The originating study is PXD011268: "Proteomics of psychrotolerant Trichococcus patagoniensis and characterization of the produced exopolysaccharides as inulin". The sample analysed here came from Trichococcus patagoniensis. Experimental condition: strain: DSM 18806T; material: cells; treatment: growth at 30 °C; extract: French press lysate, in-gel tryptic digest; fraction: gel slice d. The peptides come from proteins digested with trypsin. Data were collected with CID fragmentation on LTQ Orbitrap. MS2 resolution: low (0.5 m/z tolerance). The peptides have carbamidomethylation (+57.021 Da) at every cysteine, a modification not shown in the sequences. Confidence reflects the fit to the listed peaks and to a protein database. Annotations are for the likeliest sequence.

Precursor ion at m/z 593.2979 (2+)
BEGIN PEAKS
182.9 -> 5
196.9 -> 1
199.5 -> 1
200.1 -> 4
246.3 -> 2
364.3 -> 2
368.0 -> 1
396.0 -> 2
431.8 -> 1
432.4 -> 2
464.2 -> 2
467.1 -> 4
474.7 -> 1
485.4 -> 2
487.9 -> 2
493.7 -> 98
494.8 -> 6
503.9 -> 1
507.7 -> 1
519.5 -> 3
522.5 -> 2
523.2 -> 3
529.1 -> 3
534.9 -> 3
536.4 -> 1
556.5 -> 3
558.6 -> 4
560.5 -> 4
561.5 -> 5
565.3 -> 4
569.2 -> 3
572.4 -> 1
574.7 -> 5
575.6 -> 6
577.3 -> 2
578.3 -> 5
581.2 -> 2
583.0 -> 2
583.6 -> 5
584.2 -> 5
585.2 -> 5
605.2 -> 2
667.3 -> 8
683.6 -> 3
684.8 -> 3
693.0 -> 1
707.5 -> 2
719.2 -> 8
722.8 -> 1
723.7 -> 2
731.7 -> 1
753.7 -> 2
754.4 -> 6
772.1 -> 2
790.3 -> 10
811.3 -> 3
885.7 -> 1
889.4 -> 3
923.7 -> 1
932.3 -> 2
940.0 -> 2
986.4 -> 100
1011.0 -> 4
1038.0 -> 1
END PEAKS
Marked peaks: b2-NH3 = 182.9 | b2 = 200.1 | b5 = 467.1 | y10++ = 493.7 | b6-H2O = 578.3 | precursor-H2O++ = 584.2 | b7 = 667.3 | y7 = 719.2 | b8 = 754.4 | y8 = 790.3 | b9 = 811.3 | y9 = 889.4 | y10 = 986.4
Putative peptide: AQPVAEASGEAR 99%
Mods: none
Elemental formula: C48H80N16O19
Monoisotopic mass: 1184.5786 Da
Precursor error: +2.3 ppm
Intensity explained: 67%
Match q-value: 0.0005
Protein match: Uncharacterized protein (C8U37_11421, A0A2T5IHG7)
Residues: 15-26
Measured neutral mass: 1184.581 Da
Residues whose order the peaks leave open: A1-Q2, E6-A7, E10-R12